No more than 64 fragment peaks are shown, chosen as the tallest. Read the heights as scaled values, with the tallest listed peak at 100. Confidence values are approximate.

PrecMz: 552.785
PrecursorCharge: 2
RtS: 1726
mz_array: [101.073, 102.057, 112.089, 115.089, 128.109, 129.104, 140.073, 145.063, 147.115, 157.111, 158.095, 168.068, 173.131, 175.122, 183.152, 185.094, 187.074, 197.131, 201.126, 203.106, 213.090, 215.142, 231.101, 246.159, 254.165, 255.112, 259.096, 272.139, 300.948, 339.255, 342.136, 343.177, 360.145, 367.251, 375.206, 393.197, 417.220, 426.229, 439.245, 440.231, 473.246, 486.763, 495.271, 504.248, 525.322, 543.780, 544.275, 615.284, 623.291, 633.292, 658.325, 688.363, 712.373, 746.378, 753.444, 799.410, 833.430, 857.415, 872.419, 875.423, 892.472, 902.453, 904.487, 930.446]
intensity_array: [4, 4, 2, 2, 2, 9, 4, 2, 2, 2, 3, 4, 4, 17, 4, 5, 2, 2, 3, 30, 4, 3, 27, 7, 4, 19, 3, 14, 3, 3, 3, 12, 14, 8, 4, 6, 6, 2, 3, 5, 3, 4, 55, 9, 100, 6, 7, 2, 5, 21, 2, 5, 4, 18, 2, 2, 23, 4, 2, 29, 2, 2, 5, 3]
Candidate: DRPITESMR
Match confidence: 0.99
Modifications: none | Calculated mass: 1103.5393 Da | Bonds covered: 6 of 8 | Termini: one end was not made by the enzyme | Residues whose order the peaks leave open: P3-I4, T5-E6
Fragment matches: imm(E) = 102.06; imm(R-NH3) = 112.09; y1-H2O+ = 157.11; y1-NH3+ = 158.10; y1+ = 175.12; b2-NH3+ = 255.11; b2+ = 272.14; internal RPI = 367.25; y3+ = 393.20; y7++ = 417.22; y8++ = 495.27; precursor-H2O++ = 543.78; precursor-NH3++ = 544.28; y5+ = 623.29; b6+ = 712.37; b7+ = 799.41; y7+ = 833.43; a8+ = 902.45; b8+ = 930.45

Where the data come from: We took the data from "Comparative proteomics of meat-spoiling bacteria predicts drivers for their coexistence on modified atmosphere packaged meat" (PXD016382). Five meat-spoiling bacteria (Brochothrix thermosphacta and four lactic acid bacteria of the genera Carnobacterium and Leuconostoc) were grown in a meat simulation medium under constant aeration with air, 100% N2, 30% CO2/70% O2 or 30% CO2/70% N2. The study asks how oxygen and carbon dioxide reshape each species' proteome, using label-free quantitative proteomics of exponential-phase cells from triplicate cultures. The sample: material: bacterial cells; medium: meat simulation medium; time: exponential growth phase. The protein sample was treated with trypsin for digestion. These are HCD spectra acquired on Q Exactive HF-X.